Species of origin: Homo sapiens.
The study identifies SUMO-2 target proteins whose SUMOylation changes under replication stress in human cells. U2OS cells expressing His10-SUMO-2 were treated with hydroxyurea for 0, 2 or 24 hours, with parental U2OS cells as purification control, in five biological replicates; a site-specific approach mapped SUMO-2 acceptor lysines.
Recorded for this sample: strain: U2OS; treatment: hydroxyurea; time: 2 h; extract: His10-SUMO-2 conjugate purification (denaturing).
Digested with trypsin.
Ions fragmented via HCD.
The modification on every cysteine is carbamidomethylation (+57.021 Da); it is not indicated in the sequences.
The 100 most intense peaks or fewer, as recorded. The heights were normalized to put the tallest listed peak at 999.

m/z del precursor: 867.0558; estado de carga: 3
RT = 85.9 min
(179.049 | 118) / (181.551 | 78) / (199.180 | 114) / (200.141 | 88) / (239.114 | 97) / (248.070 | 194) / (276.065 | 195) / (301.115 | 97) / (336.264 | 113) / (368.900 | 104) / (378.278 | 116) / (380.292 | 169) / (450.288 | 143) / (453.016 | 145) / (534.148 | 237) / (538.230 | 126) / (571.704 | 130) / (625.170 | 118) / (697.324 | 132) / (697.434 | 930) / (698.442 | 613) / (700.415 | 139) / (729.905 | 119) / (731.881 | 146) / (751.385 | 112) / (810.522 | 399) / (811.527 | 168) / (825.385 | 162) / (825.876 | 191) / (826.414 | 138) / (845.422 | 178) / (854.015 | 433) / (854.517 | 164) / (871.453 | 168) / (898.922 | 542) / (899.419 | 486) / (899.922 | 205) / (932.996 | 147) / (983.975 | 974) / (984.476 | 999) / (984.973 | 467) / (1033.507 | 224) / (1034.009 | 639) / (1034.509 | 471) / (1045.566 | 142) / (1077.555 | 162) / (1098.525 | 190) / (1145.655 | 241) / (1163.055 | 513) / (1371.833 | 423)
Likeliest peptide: N[Deamidated]CEEVGLFSELDCSLEHEFRK 0.90
Calculated mass: 2598.1367 Da; Mass error: +3.4 ppm; Intensity explained: 37%; Cleavages seen: 7 of 20
Explained peaks:
mz,ion
248.07,a2
276.07,b2
450.29,y3
534.15,b4
825.39,y13++
845.42,y6
898.92,y14++
899.42,y14++ isotope
899.92,y14++ 2nd isotope
983.98,y16++
984.48,y16++ isotope
984.97,y16++ 2nd isotope
1033.51,y17++